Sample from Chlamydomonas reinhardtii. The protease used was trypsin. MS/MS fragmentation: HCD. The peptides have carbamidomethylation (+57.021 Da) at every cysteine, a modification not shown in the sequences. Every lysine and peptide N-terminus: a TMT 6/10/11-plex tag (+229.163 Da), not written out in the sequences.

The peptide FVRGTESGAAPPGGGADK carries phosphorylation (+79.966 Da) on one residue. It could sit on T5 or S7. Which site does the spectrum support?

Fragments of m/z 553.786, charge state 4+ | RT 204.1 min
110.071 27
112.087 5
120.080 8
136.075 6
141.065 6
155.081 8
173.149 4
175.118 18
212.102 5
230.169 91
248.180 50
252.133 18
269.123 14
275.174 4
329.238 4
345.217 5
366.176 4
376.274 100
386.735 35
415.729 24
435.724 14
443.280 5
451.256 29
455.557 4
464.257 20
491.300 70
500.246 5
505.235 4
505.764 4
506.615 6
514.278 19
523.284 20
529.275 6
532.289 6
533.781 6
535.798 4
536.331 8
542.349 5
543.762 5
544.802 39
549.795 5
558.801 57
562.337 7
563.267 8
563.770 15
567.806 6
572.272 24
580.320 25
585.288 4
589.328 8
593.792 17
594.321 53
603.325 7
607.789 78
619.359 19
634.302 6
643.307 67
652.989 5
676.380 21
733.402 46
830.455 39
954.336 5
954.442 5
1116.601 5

Take b5++ at 435.724 and b6++ at 500.246: this evidence fits T5 and not S7. It sits on T5: FVRGT[+79.9663]ESGAAPPGGGADK.

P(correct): 99%
Fragment ions: imm. R-NH3 at 112.087 | imm. F at 120.080 | int. PG at 155.081 | int. PGG at 212.102 | tag ion at 230.169 | int. PPG at 252.133 | int. PGGG at 269.123 | b4++ at 345.217 | int. PPGGG at 366.176 | y1 at 376.274 | b5-H3PO4++ at 386.735 | y7++ at 415.729 | b5++ at 435.724 | b6-H3PO4++ at 451.256 | y8++ at 464.257 | y2 at 491.300 | b6++ at 500.246 | b8-H3PO4++ at 523.284 | b7++ at 543.762 | b9-H3PO4++ at 558.801 | y3 at 562.337 | b8-H2O++ at 563.267 | b8++ at 572.272 | b10-H3PO4++ at 594.321 | b9++ at 607.789 | y4 at 619.359 | b10-H2O++ at 634.302 | b10++ at 643.307 | y5 at 676.380 | y6 at 733.402 | y7 at 830.455 | b9-H3PO4 at 1116.601